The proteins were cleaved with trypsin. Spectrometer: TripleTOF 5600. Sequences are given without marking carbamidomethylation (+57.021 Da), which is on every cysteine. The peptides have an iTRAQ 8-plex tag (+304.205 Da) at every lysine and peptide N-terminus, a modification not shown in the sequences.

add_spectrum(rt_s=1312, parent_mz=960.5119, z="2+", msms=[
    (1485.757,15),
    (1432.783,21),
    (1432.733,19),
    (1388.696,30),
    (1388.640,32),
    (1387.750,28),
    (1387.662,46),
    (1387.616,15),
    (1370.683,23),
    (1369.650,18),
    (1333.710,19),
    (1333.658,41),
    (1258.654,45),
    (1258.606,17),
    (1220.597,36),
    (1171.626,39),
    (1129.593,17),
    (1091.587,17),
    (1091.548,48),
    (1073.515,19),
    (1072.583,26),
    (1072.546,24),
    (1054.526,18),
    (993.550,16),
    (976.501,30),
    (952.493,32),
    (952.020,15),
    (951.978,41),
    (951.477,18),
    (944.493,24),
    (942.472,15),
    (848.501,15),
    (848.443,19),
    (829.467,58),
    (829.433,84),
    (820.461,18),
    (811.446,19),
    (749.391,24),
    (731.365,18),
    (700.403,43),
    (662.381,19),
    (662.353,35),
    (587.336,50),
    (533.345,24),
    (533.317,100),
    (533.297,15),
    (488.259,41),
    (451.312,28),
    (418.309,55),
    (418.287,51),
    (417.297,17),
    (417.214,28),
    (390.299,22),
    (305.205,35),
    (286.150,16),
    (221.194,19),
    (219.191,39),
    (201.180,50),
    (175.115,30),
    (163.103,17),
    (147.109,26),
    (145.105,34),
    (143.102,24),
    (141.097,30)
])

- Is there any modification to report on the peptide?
  The answer is no.

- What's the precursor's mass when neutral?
  It comes to 1919.009 Da, via (m/z − 1.00728) × 2.

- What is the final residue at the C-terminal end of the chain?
  Arginine (R)

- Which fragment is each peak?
  417.214: y3, 488.259: y4, 587.336: y5, 700.403: y6, 829.467: y7, 944.493: y8, 1072.546: y9, 1171.626: y10, 1258.654: y11, 1387.662: y12, 533.317: b2, 749.391: b4, 1091.548: b7, 1220.597: b8, 1333.658: b9, 1432.733: b10, 286.150: y2-NH3, 811.446: y7-H2O, 1054.526: y9-H2O, 1369.650: y12-H2O, 1485.757: b11-H2O, 390.299: a1, 951.978: p-NH3²⁺

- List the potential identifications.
  LDESVQDEIVANQR, probability 99%

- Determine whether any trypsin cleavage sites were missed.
  Missed cleavages: none.

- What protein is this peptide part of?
  UDP-glucose:glycoprotein glucosyltransferase (Ahy_B10g101416, A0A444WZQ5), residues 401 to 414.

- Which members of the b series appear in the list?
  b2, b4, b7, b8, b9 and b10.

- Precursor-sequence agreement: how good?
  By calculation the m/z is 960.5024, which means an error of +9.9 ppm.